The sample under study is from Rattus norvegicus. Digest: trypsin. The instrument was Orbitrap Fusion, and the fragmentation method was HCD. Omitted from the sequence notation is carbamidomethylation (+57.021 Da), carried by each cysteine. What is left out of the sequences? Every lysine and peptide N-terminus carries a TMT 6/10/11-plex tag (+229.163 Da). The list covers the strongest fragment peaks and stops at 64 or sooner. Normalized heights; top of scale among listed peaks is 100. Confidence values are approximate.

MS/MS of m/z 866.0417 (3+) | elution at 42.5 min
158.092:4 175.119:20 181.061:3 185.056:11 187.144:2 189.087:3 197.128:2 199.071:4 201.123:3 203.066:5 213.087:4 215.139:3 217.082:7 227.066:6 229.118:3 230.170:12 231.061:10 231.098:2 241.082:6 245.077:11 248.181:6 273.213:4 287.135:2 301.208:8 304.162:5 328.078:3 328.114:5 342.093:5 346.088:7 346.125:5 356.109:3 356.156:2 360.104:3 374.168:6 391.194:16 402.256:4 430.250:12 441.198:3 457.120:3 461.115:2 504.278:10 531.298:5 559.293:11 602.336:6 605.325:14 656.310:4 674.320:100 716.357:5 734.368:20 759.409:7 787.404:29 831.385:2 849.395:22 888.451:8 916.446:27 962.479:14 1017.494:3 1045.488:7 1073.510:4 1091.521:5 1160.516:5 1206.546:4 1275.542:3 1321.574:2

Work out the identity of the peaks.
y1-NH3 158.09; y1 175.12; internal-TL-CO 187.14; internal-SE-CO 189.09; internal-TL-H2O 197.13; internal-SE-H2O 199.07; internal-LS 201.12; internal-DD-CO 203.07; internal-ET-H2O 213.09; internal-TL 215.14; internal-SE 217.08; internal-ED-H2O 227.07; internal-DL 229.12; whole tag 230.17; internal-DD 231.06; internal-ET 231.10; internal-ED 245.08; a1 273.21; y2-NH3 287.14; b1 301.21; y2 304.16; internal-DET-H2O 328.11; internal-EDD-H2O 342.09; internal-DDD 346.09; internal-DET 346.13; internal-EDD 360.10; y3-NH3 374.17; y3 391.19; a2 402.26; b2 430.25; internal-DDDD 461.12; y4 504.28; a3 531.30; b3 559.29; y5 605.33; b4-H2O 656.31; b4 674.32; y6-H2O 716.36; y6 734.37; a5 759.41; b5 787.40; y7-H2O 831.39; y7 849.40; a6 888.45; b6 916.45; y8 962.48; a7 1017.49; b7 1045.49; y9-H2O 1073.51; y9 1091.52; b8 1160.52; y10 1206.55; b9 1275.54; y11 1321.57

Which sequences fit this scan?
{"AEEDLEEDDDDELDETLSER": 0.99}

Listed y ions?
y1, y2, y3, y4, y5, y6, y7, y8, y9, y10 and y11.

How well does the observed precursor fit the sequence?
The theoretical m/z is 866.0418, which gives an error of -0.1 ppm.